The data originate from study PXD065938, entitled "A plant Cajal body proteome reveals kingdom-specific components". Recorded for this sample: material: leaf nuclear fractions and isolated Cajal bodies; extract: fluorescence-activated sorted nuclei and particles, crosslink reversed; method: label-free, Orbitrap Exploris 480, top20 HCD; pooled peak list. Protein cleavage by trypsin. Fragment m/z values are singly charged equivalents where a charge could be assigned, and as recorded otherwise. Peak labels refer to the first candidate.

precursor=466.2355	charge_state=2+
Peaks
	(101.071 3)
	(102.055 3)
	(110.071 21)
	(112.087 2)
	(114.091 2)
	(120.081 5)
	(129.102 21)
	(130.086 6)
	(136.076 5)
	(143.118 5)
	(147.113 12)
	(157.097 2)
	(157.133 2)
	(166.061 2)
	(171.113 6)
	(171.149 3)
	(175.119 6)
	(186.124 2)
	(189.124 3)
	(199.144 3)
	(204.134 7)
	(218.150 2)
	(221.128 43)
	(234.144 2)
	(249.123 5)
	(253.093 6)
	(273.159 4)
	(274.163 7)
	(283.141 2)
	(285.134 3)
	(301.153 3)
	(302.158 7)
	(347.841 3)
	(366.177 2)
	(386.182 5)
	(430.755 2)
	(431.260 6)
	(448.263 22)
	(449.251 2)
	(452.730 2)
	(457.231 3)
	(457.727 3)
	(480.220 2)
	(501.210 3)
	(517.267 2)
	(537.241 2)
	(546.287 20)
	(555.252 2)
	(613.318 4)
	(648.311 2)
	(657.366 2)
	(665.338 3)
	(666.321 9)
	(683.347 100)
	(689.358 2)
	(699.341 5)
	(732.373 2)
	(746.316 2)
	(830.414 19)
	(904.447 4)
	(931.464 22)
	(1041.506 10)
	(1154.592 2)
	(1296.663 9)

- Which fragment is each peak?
  147.113 y1, 204.134 y2, 431.260 y4, 546.287 y5, 683.347 y6, 830.414 y7, 249.123 b2, 386.182 b3, 501.210 b4, 129.102 y1-H2O, 130.086 y1-NH3, 186.124 y2-H2O, 301.153 y3-NH3, 665.338 y6-H2O, 666.321 y6-NH3, 221.128 a2, 457.231 parent-H2O 2+, 931.464 parent, 253.093 int(HD), 285.134 int(FH), 366.177 int(HDL), 480.220 int(HDLN), 110.071 imm. H, 120.081 imm. F

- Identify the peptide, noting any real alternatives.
  TFHDLNGK, 99%

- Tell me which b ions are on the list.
  b2, b3 and b4.

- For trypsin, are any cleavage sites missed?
  Zero missed sites.

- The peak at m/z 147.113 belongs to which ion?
  m/z 147.113 represents y1, namely the last residue (K), charge 1+.

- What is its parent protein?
  Heterogeneous nuclear ribonucleoprotein 1-like (LOC104215605, A0A1U7VBL5, Nicotiana sylvestris), residues 170 to 177; the same sequence is also encoded elsewhere (other genes: 4).